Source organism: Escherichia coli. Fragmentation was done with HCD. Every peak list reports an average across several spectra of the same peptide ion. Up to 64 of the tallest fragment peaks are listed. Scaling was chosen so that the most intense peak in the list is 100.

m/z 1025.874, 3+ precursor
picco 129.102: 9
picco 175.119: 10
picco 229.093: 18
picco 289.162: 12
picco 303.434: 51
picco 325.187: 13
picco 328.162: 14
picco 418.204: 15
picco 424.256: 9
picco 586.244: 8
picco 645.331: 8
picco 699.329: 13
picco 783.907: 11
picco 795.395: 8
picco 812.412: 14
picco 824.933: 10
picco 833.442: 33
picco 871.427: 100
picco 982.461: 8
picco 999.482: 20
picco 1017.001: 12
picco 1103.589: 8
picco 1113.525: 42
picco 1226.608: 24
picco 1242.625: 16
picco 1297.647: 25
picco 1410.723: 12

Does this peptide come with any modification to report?
No, none to report.

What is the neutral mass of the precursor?
3074.600 Da, found by subtracting 1.00728 from the m/z and multiplying the difference by 3.

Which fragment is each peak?
175.119  y1
289.162  y2
418.204  y3
645.331  y5
871.427  y7
999.482  y8
1113.525  y9
1226.608  y10
1297.647  y11
1410.723  y12
229.093  b2
328.162  b3
586.244  b5
699.329  b6
812.412  b7
1242.625  b11
783.907  b14^2+
833.442  b15^2+
982.461  y8-17
795.395  b7-17
824.933  b15-17^2+
325.187  internal-PLN
424.256  internal-PLNV

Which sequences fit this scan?
#1 NNVEELLKSNTPLNVLALNQPENIENR (confidence 0.99)

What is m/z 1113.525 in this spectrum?
m/z: 1113.525 | Ion: y9 | Description: the last 9 residues (NQPENIENR), charge 1+

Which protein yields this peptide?
Penicillin-binding protein activator LpoA (lpoA, P45464), residues 390 to 416.